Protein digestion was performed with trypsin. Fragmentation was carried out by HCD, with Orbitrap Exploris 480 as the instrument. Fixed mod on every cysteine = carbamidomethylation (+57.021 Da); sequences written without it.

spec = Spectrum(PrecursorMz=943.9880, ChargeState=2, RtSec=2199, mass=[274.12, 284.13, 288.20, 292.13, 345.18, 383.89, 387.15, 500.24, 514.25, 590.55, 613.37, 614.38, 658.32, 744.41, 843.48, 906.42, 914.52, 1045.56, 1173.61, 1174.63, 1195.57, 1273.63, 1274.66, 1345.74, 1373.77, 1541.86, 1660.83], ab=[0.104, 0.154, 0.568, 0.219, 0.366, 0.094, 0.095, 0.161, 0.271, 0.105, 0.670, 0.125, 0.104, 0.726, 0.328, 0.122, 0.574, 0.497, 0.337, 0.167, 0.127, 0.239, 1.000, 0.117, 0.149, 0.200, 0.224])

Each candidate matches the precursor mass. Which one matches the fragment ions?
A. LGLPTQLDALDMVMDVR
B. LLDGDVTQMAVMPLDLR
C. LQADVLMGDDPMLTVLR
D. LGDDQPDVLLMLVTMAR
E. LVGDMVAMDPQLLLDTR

Best fit: B
In terms of matched b and y ions, the counts are 0 for A, 10 for B, 1 for C, 0 for D and 0 for E.

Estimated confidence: secure, 99%
Fragment matches: y2 288.20; y5 613.37; y6 744.41; y7 843.48; y8 914.52; y9 1045.56; y10 1173.61; y11 1274.66; y15 1660.83; b5 514.25; internal-DGDV 387.15